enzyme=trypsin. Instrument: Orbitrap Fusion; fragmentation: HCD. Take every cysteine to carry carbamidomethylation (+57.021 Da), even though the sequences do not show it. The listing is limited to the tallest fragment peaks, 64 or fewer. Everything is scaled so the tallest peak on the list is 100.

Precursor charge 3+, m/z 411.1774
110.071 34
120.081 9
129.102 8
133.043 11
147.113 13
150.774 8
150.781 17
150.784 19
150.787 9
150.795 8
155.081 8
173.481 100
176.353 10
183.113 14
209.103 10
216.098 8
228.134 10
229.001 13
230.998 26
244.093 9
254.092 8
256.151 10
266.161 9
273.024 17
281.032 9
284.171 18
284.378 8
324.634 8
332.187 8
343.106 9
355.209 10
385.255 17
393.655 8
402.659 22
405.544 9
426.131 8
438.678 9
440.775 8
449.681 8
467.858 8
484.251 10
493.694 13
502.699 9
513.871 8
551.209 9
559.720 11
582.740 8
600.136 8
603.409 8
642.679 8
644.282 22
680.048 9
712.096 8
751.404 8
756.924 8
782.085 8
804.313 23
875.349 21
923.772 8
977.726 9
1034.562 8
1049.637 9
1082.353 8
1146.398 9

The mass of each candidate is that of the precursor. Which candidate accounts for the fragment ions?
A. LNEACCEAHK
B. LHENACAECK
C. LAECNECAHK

Which one? A, LNEACCEAHK. The number of matched b and y ions is 11 for A, 2 for B and 5 for C.

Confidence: almost certain
Peaks accounted for: 110.071 imm(H), 129.102 y(1)-H2O, 133.043 imm(C(cam)), 147.113 y(1), 228.134 b(2), 266.161 y(2)-H2O, 284.171 y(2), 355.209 y(3), 393.655 y(6)-H2O^2, 402.659 y(6)^2, 484.251 y(4), 493.694 y(8)-H2O^2, 502.699 y(8)^2, 551.209 y(9)-NH3^2, 559.720 y(9)^2, 644.282 y(5), 804.313 y(6), 875.349 y(7)